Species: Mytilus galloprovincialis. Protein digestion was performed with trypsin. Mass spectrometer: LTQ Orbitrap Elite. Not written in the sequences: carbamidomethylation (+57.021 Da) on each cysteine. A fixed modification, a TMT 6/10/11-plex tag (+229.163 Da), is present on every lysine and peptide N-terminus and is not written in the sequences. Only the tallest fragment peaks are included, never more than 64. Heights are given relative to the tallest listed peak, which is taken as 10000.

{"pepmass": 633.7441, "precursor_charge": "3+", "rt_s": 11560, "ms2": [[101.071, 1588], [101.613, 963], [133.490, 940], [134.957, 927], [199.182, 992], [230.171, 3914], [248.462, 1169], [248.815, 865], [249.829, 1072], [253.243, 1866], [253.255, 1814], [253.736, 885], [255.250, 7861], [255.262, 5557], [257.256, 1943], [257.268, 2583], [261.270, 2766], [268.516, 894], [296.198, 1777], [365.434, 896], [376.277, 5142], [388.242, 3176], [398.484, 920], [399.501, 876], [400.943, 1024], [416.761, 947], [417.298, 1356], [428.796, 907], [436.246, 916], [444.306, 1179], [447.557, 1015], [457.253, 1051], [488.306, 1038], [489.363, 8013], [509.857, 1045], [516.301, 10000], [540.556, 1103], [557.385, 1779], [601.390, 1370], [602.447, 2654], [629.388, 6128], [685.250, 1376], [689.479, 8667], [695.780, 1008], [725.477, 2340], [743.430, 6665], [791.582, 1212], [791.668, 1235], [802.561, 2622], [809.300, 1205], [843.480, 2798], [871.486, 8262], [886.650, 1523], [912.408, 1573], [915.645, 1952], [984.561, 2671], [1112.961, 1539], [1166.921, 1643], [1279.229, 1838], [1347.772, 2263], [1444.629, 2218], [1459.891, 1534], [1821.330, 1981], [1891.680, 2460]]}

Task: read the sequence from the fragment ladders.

For the precursor at m/z 633.7441 in charge state 3+, the neutral mass is 1898.210 Da.

We read the y series from the C-terminus, starting from water plus a proton (19.018):
y1 376.277: +357.259 = K(+229.16)
y2 489.363: +113.086 = L/I
y3 602.447: +113.084 = L/I
y4 689.479: +87.032 = S
y5 802.561: +113.082 = L/I
y6 915.645: +113.084 = L/I
Subtracting the last y ion from MH+: 983.57 = an open gap

Start at 1.007 (a proton) and follow the b series from the N-terminus:
b2 388.242: +387.235 = perhaps A + S, or G + T, after taking off the terminal +229.16 (order unknown)
b3 516.301: +128.059 = Q
b4 629.388: +113.087 = L/I
b5 743.430: +114.042 = N
b6 871.486: +128.056 = Q
b7 984.561: +113.075 = L/I

Together the steps give <387.235>QLNQLLLSLLK, with each open stretch written as its mass. Mass does not tell L from I, so L stands for either.

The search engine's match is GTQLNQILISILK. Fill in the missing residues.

387.235 Da is [TMT6plex]-GT, whose residues add up to 387.232.
Its calculated mass is 1898.197 Da, and the precursor gives 1898.210.

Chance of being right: 0.99
Peak assignments: 101.071 Imm-Q; 230.171 intact tag; 376.277 y1; 388.242 b2; 488.306 a3; 489.363 y2; 516.301 b3; 601.390 a4; 602.447 y3; 629.388 b4; 689.479 y4; 743.430 b5; 802.561 y5; 871.486 b6; 915.645 y6; 984.561 b7